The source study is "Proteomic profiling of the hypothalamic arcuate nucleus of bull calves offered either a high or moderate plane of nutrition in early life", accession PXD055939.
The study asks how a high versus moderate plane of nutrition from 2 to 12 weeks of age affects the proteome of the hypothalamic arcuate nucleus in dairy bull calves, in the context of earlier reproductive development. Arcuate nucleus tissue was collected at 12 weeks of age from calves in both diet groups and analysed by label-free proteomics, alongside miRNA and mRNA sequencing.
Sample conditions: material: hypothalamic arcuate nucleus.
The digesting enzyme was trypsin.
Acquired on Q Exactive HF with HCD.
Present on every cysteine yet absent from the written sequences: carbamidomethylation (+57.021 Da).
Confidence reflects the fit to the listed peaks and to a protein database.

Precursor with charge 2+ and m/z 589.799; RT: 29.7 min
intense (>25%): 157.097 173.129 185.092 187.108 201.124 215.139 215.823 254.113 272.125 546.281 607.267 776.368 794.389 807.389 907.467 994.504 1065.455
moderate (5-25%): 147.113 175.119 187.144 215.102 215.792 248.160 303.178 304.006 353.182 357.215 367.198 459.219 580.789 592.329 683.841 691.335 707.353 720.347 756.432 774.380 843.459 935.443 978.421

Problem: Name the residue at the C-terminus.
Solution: It is lysine (K).

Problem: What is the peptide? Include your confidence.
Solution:
* SPSLSDSTSAVK - 99%

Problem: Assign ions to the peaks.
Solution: 794.39 is y8, 994.50 is y10, 185.09 is b2, 157.10 is a2, 546.28 is y11^2, 173.13 is internal-SL-CO, 907.47 is y9, 201.12 is internal-SL, 254.11 is b3-H2O, 272.13 is b3, 707.35 is y7, 147.11 is y1, 592.33 is y6, 580.79 is p-H2O^2, 367.20 is b4-H2O

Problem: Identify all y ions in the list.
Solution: y1, y6, y7, y8, y9, y10 and y11.

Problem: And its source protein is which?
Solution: Microtubule associated protein 1B (MAP1B, A0A3Q1MTY6), residues 1792 to 1803.

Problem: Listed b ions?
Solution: b2 and b3.